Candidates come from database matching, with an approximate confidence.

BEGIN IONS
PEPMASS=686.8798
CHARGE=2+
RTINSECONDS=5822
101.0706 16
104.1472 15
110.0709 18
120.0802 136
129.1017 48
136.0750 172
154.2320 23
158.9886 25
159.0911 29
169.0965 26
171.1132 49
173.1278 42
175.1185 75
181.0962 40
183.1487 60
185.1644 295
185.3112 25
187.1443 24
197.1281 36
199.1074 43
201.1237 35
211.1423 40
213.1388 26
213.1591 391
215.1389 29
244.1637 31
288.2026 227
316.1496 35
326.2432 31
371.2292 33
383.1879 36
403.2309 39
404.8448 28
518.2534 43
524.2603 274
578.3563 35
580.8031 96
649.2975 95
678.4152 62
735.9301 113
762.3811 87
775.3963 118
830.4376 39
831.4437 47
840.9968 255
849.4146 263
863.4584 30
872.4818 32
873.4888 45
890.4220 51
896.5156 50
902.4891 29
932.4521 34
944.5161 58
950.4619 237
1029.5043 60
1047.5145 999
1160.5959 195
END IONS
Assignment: LVLPTSLMDDLR
Est. probability: 99%
Modified residues: none
Elemental formula: C60H105N15O19S
Bonds covered: 10 of 11
Protein: Coatomer protein complex, subunit alpha, putative (TGME49_240650, A0A125YGM1)
Order not shown by the fragments: L1-V2
Annotated peaks:
1047.5145: y9+
213.1591: b2+
185.1644: a2+
524.2603: y9++
849.4146: y7+
950.4619: y8+
288.2026: y2+
1160.5959: y10+
580.8031: y10++
649.2975: y5+
762.3811: y6+
175.1185: y1+
183.1487: int(LP-CO)
1029.5043: y9-H2O+
171.1132: int(PT-CO)
518.2534: y4+
199.1074: int(PT)
173.1278: int(SL-CO)
181.0962: int(PT-H2O)
211.1423: int(LP)
403.2309: y3+
201.1237: int(SL)
932.4521: y8-H2O+
326.2432: b3+

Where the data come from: Sample: Toxoplasma gondii ME49. The sample: strain: ME49; extract: in-gel tryptic digest. Cleaved with trypsin. The spectra were recorded on Orbitrap Eclipse.